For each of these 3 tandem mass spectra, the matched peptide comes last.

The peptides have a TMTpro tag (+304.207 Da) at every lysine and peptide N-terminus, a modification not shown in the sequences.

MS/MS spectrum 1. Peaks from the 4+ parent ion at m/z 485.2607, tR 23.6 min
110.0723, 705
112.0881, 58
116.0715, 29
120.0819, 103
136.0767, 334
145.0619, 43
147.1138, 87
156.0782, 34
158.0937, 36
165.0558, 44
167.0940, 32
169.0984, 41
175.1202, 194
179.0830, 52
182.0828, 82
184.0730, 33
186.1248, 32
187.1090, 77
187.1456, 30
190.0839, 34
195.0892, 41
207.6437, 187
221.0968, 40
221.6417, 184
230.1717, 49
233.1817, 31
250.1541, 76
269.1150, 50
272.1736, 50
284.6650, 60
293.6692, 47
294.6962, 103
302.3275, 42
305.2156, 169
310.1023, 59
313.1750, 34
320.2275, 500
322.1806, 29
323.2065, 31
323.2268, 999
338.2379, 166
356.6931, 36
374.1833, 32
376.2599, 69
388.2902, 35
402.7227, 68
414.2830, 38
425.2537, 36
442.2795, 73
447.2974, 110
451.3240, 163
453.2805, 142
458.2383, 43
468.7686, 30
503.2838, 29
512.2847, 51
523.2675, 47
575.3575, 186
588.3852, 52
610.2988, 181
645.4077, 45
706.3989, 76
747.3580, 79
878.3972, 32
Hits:
1) HGSGSGQSSGFGHK	99%
Chemical formula: C70[13C]14H130N22[15N]4O26
Calculated monoisotopic mass: 1937.0001 Da
Organism: Homo sapiens
Observed mass: 1937.014 Da
What each peak is: 110.0723 H immonium, 120.0819 F immonium, 221.6417 b1^2+, 250.1541 b2^2+, 284.6650 b3-H2O^2+, 293.6692 b3^2+, 294.6962 y2^2+, 305.2156 cleaved tag, 313.1750 b4-H2O^2+, 322.1806 b4^2+, 323.2065 y3^2+, 356.6931 b5-H2O^2+, 414.2830 a1, 425.2537 y5^2+, 442.2795 b1, 451.3240 y1, 458.2383 b7^2+, 468.7686 y6^2+, 503.2838 y7-H2O^2+, 512.2847 y7^2+, 588.3852 y2, 645.4077 y3
Likely interfering peptide: AAQMHSGYQR/3 at m/z 484.92, with 175.1202 y1, 523.2675 y4, 610.2988 y5, 706.3989 b4, 747.3580 y6, 878.3972 y7

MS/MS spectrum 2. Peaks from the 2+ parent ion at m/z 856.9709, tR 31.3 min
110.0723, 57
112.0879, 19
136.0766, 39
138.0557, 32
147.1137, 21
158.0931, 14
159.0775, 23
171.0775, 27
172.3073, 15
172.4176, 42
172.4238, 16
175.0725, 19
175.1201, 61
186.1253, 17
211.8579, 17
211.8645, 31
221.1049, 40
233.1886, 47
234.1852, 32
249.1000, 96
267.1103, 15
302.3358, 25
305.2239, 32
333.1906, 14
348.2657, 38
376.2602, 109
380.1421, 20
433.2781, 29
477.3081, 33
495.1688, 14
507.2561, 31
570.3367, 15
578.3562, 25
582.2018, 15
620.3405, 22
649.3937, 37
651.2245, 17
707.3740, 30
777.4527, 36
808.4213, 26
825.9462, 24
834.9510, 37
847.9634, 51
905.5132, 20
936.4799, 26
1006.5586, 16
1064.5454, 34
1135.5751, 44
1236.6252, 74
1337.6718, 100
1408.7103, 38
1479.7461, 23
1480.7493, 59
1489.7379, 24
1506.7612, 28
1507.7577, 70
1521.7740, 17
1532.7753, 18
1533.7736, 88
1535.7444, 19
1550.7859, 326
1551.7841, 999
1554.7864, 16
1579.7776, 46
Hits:
1) ATTAQQTSLSSGTR	99%
Chemical formula: C63[13C]7H122N20[15N]2O27
Calculated monoisotopic mass: 1711.9025 Da
Organism: Mus musculus
Observed mass: 1711.927 Da
What each peak is: 112.0879 R-NH3 immonium, 158.0931 y1-NH3, 175.1201 y1, 333.1906 y3, 376.2602 b1, 477.3081 b2, 507.2561 y5, 578.3562 b3, 620.3405 y6, 649.3937 b4, 707.3740 y7, 777.4527 b5, 808.4213 y8, 847.9634 prec-H2O^2+, 905.5132 b6, 936.4799 y9, 1006.5586 b7, 1064.5454 y10, 1135.5751 y11, 1236.6252 y12, 1337.6718 y13, 1521.7740 b13-NH3

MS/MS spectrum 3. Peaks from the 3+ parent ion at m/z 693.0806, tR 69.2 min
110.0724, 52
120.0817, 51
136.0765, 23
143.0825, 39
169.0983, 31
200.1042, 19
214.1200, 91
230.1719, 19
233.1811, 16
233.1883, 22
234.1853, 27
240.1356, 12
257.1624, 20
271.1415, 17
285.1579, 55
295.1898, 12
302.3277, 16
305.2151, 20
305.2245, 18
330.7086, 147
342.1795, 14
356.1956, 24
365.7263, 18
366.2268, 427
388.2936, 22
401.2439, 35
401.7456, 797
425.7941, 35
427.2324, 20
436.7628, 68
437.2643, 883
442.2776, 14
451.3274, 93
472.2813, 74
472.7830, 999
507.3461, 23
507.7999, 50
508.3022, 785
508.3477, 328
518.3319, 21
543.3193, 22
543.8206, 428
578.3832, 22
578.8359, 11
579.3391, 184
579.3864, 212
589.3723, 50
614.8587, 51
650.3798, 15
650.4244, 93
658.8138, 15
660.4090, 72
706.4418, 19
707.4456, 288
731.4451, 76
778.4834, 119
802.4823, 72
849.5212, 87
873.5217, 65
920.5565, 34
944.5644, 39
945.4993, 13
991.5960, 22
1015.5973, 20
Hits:
1) AAAAAAAAAAAAAAAGAAGK	99%
Chemical formula: C77[13C]14H155N23[15N]4O27
Calculated monoisotopic mass: 2076.1937 Da
Organism: Mus musculus
Observed mass: 2076.220 Da
What each peak is: 200.1042 internal AAG, 214.1200 internal AAA, 271.1415 internal AAAG, 285.1579 internal AAAA, 451.3274 y1, 508.3477 y2, 518.3319 b3, 579.3864 y3, 589.3723 b4, 650.4244 y4, 660.4090 b5, 707.4456 y5, 731.4451 b6, 778.4834 y6, 802.4823 b7, 849.5212 y7, 873.5217 b8, 920.5565 y8, 944.5644 b9, 991.5960 y9, 1015.5973 b10

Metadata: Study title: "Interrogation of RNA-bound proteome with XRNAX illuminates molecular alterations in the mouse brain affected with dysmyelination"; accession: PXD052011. The sample is from Mus musculus. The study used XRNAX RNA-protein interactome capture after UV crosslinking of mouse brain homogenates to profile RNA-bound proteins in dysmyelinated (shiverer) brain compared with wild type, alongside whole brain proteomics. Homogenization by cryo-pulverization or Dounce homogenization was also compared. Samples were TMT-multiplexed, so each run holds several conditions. Recorded for this sample: material: whole brain. The protein sample was treated with trypsin for digestion. The measurements used Q Exactive HF-X as the mass spectrometer and HCD for fragmentation.